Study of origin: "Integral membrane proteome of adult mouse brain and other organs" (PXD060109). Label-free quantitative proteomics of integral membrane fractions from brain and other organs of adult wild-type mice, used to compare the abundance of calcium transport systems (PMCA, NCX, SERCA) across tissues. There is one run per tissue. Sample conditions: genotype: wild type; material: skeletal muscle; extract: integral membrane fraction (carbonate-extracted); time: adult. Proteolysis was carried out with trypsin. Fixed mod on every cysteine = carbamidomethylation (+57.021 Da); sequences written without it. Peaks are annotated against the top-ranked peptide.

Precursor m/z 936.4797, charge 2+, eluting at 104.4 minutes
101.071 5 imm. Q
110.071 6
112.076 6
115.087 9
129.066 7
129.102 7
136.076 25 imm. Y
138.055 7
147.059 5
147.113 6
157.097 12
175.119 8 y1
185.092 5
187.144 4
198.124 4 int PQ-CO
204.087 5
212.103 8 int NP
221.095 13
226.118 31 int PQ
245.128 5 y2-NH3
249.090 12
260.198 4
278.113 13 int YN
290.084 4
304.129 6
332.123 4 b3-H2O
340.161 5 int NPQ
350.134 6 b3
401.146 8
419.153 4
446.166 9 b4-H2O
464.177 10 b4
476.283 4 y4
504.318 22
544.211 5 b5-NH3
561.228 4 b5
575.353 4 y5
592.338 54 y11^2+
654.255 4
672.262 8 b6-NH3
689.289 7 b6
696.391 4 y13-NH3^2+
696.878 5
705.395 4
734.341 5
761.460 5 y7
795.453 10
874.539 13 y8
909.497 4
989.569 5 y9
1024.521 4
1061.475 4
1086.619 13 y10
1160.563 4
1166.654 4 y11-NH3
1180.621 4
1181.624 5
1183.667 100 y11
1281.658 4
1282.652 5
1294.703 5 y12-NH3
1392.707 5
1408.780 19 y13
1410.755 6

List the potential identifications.
  EGYNPQPPDLSVVTLSR [0.99]

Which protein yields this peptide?
Ryanodine receptor 1 (Ryr1, E9PZQ0), residues 2854 to 2870.

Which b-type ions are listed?
b3, b4, b5 and b6.

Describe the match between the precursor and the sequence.
A theoretical m/z of 936.4785 puts the error at +1.3 ppm.

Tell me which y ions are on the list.
y1, y4, y5, y7, y8, y9, y10, y11 and y13.